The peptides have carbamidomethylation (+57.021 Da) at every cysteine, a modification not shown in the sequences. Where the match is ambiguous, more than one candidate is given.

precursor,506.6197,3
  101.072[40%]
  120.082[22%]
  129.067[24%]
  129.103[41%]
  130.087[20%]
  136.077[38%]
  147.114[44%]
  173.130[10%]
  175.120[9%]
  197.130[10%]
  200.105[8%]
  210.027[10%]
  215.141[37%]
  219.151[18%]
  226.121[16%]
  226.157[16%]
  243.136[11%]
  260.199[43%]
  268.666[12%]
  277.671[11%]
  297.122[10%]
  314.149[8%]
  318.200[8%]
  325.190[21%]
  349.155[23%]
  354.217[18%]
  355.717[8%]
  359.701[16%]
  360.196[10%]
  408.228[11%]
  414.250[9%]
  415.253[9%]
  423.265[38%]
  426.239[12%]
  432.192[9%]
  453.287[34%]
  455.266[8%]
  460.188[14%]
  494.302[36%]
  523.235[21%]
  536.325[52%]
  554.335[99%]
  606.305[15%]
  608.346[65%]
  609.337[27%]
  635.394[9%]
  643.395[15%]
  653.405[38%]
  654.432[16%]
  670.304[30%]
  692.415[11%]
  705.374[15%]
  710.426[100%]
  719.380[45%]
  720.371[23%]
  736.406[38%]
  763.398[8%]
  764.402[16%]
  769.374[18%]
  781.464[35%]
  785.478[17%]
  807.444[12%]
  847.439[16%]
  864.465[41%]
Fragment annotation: no assignments
Hits: unassigned

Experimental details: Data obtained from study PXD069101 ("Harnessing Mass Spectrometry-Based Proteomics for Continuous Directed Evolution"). Sample species: Saccharomyces cerevisiae. For digestion, trypsin was used. Frag. method: HCD.